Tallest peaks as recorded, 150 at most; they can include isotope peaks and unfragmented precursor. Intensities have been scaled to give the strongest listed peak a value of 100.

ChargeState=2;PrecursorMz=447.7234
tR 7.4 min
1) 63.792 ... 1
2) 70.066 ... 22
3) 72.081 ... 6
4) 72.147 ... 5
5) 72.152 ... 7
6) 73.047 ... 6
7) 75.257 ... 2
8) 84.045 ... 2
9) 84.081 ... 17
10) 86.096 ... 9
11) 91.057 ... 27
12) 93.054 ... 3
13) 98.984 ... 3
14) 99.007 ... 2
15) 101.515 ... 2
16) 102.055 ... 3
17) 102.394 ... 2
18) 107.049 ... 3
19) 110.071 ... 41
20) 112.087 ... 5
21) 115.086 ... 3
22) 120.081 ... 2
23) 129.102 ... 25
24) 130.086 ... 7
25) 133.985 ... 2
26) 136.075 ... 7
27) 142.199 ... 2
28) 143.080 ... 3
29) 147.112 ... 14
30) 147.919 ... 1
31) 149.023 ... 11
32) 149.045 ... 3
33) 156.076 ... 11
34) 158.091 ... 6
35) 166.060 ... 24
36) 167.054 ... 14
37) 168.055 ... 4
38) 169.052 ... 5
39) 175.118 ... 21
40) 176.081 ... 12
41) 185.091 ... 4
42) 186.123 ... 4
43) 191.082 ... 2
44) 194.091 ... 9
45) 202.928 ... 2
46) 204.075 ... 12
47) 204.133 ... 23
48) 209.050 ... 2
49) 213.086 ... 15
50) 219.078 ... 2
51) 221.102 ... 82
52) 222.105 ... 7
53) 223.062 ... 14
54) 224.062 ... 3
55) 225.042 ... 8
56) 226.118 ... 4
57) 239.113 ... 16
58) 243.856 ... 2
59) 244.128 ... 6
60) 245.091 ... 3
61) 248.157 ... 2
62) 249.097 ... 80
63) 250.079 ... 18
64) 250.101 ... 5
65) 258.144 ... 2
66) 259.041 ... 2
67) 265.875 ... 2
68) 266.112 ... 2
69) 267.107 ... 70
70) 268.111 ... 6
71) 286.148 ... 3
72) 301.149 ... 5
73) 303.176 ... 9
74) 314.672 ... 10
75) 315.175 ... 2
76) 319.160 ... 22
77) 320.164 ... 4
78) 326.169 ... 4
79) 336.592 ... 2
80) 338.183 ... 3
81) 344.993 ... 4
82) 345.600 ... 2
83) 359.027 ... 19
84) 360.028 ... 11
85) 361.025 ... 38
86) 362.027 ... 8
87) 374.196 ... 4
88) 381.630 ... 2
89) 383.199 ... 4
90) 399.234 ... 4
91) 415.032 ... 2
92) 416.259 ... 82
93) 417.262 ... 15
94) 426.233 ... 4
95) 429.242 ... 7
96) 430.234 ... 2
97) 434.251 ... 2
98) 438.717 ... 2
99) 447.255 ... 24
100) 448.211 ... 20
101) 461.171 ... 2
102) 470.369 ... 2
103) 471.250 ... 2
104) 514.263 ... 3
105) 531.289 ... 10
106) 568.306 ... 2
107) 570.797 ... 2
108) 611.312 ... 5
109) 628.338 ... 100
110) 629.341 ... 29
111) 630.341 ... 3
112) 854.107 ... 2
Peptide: EHPDIGAR 99%
Modified residues: none; Error: -3.7 ppm; Explained intensity: 48%; Cleavages seen: 6 of 7; Protein: Putative Response regulator with HD domain (NITMOv2_1447, A0A0K2GAG8)
Ion assignments: 628.338 y_6 | 416.259 y_4 | 249.097 b_2-H2O | 267.107 b_2 | 110.071 imm. H | 629.341 y_6 M+1 | 70.066 imm. P | 175.118 y_1 | 239.113 a_2 | 417.262 y_4 M+1 | 213.086 int PD | 314.672 y_6²⁺ | 531.289 y_5 | 86.096 imm. L/I | 303.176 y_3 | 268.111 b_2 M+1 | 158.091 y_1-NH3 | 112.087 imm. R-NH3 | 611.312 y_6-NH3 | 250.101 b_2-H2O M+1 | 374.196 y_7-H2O²⁺ | 383.199 y_7²⁺ | 399.234 y_4-NH3 | 326.169 int PDI | 185.091 int PD-CO | 630.341 y_6 M+2 | 102.055 a_1 | 514.263 y_5-NH3 | 286.148 y_3-NH3 | 438.717 precursor-H2O²⁺ | 461.171 b_4-H2O | 84.045 imm. E-H2O | 315.175 y_6²⁺ M+1

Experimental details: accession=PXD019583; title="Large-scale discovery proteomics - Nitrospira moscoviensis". The origin of the sample is Nitrospira moscoviensis. Digestion enzyme: trypsin. Instrument used: Q Exactive.